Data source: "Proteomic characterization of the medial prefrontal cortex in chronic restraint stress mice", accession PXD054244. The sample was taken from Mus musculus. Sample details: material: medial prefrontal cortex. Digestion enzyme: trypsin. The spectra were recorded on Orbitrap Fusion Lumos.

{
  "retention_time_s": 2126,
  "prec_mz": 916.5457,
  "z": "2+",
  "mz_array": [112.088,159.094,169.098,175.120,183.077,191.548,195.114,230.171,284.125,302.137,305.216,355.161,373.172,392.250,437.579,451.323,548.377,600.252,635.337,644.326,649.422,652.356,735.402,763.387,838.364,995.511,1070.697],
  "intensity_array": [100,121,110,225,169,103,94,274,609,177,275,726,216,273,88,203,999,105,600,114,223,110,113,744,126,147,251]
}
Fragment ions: {"int. PP": 195.114, "intact tag": 305.216, "b1": 392.250, "y1": 451.323, "y2": 548.377, "b4": 635.337, "y3": 649.422}
Top hit: (+304.21)-SAGDQPPLLTPK(+304.21)
Confidence: 99%
Elemental formula: C70[13C]14H140N16[15N]4O24
Monoisotopic mass: 1831.0700 Da
Precursor mass error: +3.7 ppm
From protein: [F-actin]-monooxygenase MICAL3 (Mical3, Q8CJ19)
Observed mass: 1831.077 Da